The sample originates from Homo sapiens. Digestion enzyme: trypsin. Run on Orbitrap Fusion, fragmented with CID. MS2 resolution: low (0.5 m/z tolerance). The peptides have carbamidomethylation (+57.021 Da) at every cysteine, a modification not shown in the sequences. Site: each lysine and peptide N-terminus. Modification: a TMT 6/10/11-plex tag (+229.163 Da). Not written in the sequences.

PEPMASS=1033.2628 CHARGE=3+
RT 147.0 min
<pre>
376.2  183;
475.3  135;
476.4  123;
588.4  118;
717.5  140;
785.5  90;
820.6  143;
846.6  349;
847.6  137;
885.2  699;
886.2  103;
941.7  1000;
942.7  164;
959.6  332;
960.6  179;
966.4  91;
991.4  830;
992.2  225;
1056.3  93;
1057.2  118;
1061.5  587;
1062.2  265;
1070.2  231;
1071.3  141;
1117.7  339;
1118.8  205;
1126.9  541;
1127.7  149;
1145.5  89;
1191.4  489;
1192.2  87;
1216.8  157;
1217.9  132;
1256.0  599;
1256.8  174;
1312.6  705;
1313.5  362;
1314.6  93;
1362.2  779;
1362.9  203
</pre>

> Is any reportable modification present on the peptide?
No, nothing to report.

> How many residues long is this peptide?
Its length is 25 residues.

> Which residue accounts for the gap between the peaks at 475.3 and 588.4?
The separation is 113.1, consistent with leucine or isoleucine (L/I) at residue mass 113.1.

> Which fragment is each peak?
376.2: y1
475.3: y2
588.4: y3
717.5: y4
846.6: y5
959.6: y6
1117.7: y8
1216.8: y9
1145.5: y20++
820.6: b14++
885.2: b15++
941.7: b16++
991.4: b17++
1070.2: b19++
1126.9: b20++
1191.4: b21++
1256.0: b22++
1312.6: b23++
1362.2: b24++
847.6: y5 iso1
960.6: y6 iso1
1118.8: y8 iso1
1217.9: y9 iso1

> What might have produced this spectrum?
LLVRPTSSETPSAAELVSAIEELVK
ID confidence: 99%

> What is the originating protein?
Triple functional domain protein (TRIO, O75962), residues 1894 to 1918.

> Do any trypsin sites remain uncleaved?
Missed sites: 0.

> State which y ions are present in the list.
y1, y2, y3, y4, y5, y6, y8, y9 and y20.

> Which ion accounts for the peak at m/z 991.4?
m/z 991.4 represents b17++, namely the first 17 residues (LLVRPTSSETPSAAELV), charge 2+.